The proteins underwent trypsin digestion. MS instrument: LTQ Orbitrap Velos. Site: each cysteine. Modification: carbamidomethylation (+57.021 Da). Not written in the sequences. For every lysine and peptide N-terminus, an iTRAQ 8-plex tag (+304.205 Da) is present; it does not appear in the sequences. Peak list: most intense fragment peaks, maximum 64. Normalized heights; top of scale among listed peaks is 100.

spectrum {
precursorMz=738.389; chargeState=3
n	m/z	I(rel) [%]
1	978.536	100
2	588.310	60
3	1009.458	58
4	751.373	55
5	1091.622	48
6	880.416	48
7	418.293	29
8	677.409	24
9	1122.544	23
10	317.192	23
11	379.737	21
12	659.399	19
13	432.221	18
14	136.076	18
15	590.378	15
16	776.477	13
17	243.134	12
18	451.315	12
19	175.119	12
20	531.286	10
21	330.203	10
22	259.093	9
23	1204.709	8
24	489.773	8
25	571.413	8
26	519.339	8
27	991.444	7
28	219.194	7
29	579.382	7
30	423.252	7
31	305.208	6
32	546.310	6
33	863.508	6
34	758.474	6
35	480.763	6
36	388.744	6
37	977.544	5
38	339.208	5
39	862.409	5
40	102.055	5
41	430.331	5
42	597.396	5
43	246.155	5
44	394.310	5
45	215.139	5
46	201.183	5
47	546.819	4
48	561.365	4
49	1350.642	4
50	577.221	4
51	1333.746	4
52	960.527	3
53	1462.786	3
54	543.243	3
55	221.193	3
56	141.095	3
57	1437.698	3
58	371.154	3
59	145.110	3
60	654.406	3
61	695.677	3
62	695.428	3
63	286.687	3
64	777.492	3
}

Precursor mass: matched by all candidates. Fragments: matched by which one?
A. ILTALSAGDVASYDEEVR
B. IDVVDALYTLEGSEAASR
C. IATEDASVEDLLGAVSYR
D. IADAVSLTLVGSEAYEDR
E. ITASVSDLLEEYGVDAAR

The answer is E. The counts of b and y ions that match are 2 for A, 2 for B, 3 for C, 2 for D and 23 for E.

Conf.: 99%
Labelled peaks:
m/z 978.536: b7+
m/z 588.310: y6+
m/z 1009.458: y9+
m/z 751.373: y7+
m/z 1091.622: b8+
m/z 880.416: y8+
m/z 418.293: b1+
m/z 677.409: b4+
m/z 1122.544: y10+
m/z 317.192: y3+
m/z 659.399: b4-H2O+
m/z 432.221: y4+
m/z 136.076: imm(Y)
m/z 590.378: b3+
m/z 776.477: b5+
m/z 243.134: int(LE)
m/z 175.119: y1+
m/z 531.286: y5+
m/z 259.093: int(EE)
m/z 1204.709: b9+
m/z 519.339: b2+
m/z 991.444: y9-H2O+
m/z 863.508: b6+
m/z 758.474: b5-H2O+
m/z 862.409: y8-H2O+
m/z 102.055: imm(E)
m/z 246.155: y2+
m/z 215.139: int(LE-CO)
m/z 1350.642: y12+
m/z 1333.746: b10+
m/z 960.527: b7-H2O+
m/z 1462.786: b11+
m/z 1437.698: y13+